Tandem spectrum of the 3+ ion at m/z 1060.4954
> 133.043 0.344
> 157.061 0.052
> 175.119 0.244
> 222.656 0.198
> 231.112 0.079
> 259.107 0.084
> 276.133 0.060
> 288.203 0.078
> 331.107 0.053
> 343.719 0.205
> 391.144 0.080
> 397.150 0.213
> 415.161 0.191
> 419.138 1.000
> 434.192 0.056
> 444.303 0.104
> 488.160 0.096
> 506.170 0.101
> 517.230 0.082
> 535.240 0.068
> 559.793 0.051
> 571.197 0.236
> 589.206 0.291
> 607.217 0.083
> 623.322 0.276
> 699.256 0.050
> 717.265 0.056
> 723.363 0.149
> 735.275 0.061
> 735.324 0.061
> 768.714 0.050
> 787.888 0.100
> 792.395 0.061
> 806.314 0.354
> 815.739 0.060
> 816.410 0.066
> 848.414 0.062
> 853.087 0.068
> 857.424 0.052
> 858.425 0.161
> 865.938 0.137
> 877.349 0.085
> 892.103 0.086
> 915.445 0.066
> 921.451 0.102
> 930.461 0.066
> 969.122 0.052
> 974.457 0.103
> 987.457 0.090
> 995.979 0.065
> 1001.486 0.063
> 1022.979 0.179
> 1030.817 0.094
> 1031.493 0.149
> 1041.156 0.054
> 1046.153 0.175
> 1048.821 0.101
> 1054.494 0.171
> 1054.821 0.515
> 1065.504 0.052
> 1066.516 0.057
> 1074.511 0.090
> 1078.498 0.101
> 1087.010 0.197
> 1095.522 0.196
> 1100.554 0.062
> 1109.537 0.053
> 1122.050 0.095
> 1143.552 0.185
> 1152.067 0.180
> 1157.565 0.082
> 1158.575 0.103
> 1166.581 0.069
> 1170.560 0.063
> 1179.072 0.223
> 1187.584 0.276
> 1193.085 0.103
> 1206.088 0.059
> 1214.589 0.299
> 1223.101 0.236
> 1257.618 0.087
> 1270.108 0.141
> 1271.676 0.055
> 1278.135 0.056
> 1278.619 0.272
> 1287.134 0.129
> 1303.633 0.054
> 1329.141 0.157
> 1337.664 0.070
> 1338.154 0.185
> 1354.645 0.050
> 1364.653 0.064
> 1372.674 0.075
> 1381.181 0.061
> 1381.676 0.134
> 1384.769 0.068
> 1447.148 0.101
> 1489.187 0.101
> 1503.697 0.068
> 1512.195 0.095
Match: [-17.0265]-QFC[+57.0215]STQAALQAMEREAEQMGNELERLR
Posterior probability: 99%
Modified residues: cyclisation to pyroglutamate on the N-terminus and carbamidomethylation on C3 | Precursor error: +1.6 ppm | Bond coverage: 19 of 26 | Taxon: Homo sapiens | Neutral mass: 3178.464 Da | Stretches of unproven order: Q1-F2, A16-E17, Q18-E22, L23-E24
Peak labels: b3 = 419.14; precursor-NH3+++ = 1054.82; b7 = 806.31; imm. C(cam) = 133.04; y21-NH3++ = 1214.59; b5-H2O = 589.21; y10++ = 623.32; y20++ = 1187.58; y22-NH3++ = 1278.62; y1 = 175.12; y21++ = 1223.10; y20-NH3++ = 1179.07; y5++ = 343.72; y3++ = 222.66; y18-NH3++ = 1087.01; y18++ = 1095.52; y19-NH3++ = 1143.55; y23++ isotope = 1338.15; y19++ = 1152.07; y17-NH3++ = 1022.98; precursor-H2O+++ = 1054.49; y23-NH3++ = 1329.14; y12++ = 723.36; y17++ = 1031.49; y14++ = 865.94; y24++ isotope = 1381.68; y22++ = 1287.13; y3 = 444.30; y25+++ = 974.46; y15-H2O++ = 921.45; b4 = 506.17; y13++ = 787.89; b4-H2O = 488.16; y16-NH3++ = 987.46; b8 = 877.35; b2 = 259.11; b5 = 607.22; a3 = 391.14; a2 = 231.11; y2 = 288.20; y23++ = 1337.66; y15++ = 930.46; y16++ = 995.98; y9-NH3 = 1100.55; y24++ = 1381.18; b6 = 735.28; y22-H2O++ = 1278.14; b6-H2O = 717.27; y14-NH3++ = 857.42

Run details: The biological source of the sample is Homo sapiens. Recorded for this sample: clinical group: histologically normal; time: fetal; material: ovary; extract: basic reversed-phase peptide fractionation; method: basic reversed-phase fractionation, LTQ Orbitrap Elite; fraction: 19. Enzyme used for proteolysis: trypsin. Ion dissociation was performed by HCD.